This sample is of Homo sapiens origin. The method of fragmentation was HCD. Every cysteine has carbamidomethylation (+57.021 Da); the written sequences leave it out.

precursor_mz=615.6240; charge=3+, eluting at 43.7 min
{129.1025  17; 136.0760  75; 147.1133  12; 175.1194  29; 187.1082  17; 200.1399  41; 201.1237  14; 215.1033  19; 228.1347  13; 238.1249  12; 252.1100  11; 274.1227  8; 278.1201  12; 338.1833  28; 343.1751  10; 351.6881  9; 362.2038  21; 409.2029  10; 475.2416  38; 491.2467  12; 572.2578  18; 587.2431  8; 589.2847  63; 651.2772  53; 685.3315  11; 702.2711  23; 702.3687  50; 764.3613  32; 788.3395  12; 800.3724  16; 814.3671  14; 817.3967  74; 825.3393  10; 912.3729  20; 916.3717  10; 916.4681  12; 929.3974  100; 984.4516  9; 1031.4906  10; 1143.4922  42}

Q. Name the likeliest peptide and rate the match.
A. NLDRDAEDVDLNHYR
Confidence: confident
Could also be: none found

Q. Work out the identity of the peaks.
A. imm(Y) 136.0760, y1 175.1194, internal-DV-CO 187.1082, a2 200.1399, internal-DV 215.1033, b2 228.1347, y3++ 238.1249, internal-NH 252.1100, y2 338.1833, y5-NH3++ 343.1751, y5++ 351.6881, y6++ 409.2029, y3 475.2416, y4 589.2847, b6 685.3315, y5 702.3687, y6-NH3 800.3724, b7 814.3671, y6 817.3967, b8-NH3 912.3729, y7 916.4681, b8 929.3974, y8 1031.4906, b10 1143.4922

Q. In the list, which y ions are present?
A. y1, y2, y3, y4, y5, y6, y7 and y8.

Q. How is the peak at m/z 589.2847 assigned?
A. Identity of m/z 589.2847: y4 - the last 4 residues (NHYR), charge 1+.

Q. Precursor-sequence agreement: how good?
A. Error in ppm: +2.9 (calculated m/z 615.6222).